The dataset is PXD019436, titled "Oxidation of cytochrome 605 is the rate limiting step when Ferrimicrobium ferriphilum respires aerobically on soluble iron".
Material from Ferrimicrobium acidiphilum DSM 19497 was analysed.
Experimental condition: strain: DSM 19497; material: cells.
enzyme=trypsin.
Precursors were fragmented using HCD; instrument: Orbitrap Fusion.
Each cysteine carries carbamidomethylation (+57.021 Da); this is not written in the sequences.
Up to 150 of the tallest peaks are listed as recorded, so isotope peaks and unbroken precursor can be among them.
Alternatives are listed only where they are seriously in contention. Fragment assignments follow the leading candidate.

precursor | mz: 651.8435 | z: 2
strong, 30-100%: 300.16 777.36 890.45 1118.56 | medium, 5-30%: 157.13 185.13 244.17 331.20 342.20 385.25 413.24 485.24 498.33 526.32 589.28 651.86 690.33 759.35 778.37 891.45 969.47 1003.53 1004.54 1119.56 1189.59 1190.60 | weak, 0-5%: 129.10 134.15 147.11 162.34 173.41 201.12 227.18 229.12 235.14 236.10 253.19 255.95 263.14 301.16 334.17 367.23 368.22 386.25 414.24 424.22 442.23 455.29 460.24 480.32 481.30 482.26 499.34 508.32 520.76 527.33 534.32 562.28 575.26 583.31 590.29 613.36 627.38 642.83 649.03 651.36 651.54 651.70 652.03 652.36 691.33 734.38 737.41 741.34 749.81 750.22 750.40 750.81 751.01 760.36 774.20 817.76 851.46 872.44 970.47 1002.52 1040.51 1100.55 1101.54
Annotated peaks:
129.10: y1-H2O
147.11: y1
157.13: a2
185.13: b2
201.12: internal-LS
227.18: internal-LL
229.12: internal-DL
244.17: y2
300.16: b3
301.16: b3 isotope
331.20: y3
342.20: internal-DLL
385.25: a4
386.25: a4 isotope
413.24: b4
414.24: b4 isotope
442.23: y4-H2O
460.24: y4
498.33: a5
499.34: a5 isotope
508.32: b5-H2O
526.32: b5
527.33: b5 isotope
589.28: y5
590.29: y5 isotope
642.83: precursor-H2O^2
690.33: y6
691.33: y6 isotope
759.35: y7-H2O
760.36: y7-H2O isotope
777.36: y7
778.37: y7 isotope
872.44: y8-H2O
890.45: y8
891.45: y8 isotope
1003.53: y9
1004.54: y9 isotope
1100.55: y10-H2O
1101.54: y10-H2O isotope
1118.56: y10
1119.56: y10 isotope
1189.59: y11
1190.60: y11 isotope
Ranked matches:
1. LADLLSTEESPK [99%]
Formula: C56H95N13O22
Monoisotopic mass: 1301.6715 Da
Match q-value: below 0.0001
Precursor neutral mass: 1301.672 Da